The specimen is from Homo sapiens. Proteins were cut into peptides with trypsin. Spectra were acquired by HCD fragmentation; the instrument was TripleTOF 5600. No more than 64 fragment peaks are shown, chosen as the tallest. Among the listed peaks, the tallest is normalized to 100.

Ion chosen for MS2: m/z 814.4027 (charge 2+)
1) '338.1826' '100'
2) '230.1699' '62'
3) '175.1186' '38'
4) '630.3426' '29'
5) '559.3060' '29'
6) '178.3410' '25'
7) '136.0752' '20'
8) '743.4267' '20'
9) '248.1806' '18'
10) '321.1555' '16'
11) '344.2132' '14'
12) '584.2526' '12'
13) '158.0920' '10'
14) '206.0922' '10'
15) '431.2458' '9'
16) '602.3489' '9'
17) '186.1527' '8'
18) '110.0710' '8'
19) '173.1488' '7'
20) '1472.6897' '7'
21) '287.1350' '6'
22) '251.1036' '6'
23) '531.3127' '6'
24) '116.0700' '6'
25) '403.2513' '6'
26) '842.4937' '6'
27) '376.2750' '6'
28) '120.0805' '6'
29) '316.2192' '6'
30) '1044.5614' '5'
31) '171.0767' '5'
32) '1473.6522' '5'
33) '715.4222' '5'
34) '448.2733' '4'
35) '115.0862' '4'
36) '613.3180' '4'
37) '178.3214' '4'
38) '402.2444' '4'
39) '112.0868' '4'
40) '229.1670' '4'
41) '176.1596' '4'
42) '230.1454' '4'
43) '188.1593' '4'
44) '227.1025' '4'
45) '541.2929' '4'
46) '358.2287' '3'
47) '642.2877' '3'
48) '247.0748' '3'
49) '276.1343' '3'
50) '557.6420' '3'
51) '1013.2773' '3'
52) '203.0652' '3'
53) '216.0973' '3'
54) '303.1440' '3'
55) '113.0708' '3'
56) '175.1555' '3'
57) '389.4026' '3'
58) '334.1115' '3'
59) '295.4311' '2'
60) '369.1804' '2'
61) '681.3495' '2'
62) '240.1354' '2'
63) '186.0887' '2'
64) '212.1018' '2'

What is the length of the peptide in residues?
It contains 12 residues.

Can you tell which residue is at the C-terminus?
Arginine, i.e. R.

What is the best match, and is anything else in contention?
(tmt)-NSQALVSDMDYR (prob. 0.99)

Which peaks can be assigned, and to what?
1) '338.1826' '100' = y2
2) '230.1699' '62' = whole tag
3) '175.1186' '38' = y1
4) '630.3426' '29' = b4
5) '559.3060' '29' = b3
6) '178.3410' '25' = unknown
7) '136.0752' '20' = immonium Y
8) '743.4267' '20' = b5
9) '248.1806' '18' = unknown
10) '321.1555' '16' = y2-NH3
11) '344.2132' '14' = b1
12) '584.2526' '12' = y4
13) '158.0920' '10' = y1-NH3
14) '206.0922' '10' = unknown
15) '431.2458' '9' = b2
16) '602.3489' '9' = a4
17) '186.1527' '8' = unknown
18) '110.0710' '8' = unknown
19) '173.1488' '7' = unknown
20) '1472.6897' '7' = unknown
21) '287.1350' '6' = SQA internal
22) '251.1036' '6' = unknown
23) '531.3127' '6' = a3
24) '116.0700' '6' = unknown
25) '403.2513' '6' = a2
26) '842.4937' '6' = b6
27) '376.2750' '6' = unknown
28) '120.0805' '6' = unknown
29) '316.2192' '6' = a1
30) '1044.5614' '5' = b8
31) '171.0767' '5' = unknown
32) '1473.6522' '5' = unknown
33) '715.4222' '5' = unknown
34) '448.2733' '4' = unknown
35) '115.0862' '4' = unknown
36) '613.3180' '4' = b4-NH3
37) '178.3214' '4' = unknown
38) '402.2444' '4' = unknown
39) '112.0868' '4' = immonium R-NH3
40) '229.1670' '4' = unknown
41) '176.1596' '4' = unknown
42) '230.1454' '4' = unknown
43) '188.1593' '4' = unknown
44) '227.1025' '4' = unknown
45) '541.2929' '4' = b3-H2O
46) '358.2287' '3' = unknown
47) '642.2877' '3' = unknown
48) '247.0748' '3' = DM internal
49) '276.1343' '3' = unknown
50) '557.6420' '3' = unknown
51) '1013.2773' '3' = unknown
52) '203.0652' '3' = SD internal
53) '216.0973' '3' = SQ internal
54) '303.1440' '3' = unknown
55) '113.0708' '3' = unknown
56) '175.1555' '3' = unknown
57) '389.4026' '3' = unknown
58) '334.1115' '3' = unknown
59) '295.4311' '2' = unknown
60) '369.1804' '2' = unknown
61) '681.3495' '2' = unknown
62) '240.1354' '2' = unknown
63) '186.0887' '2' = unknown
64) '212.1018' '2' = unknown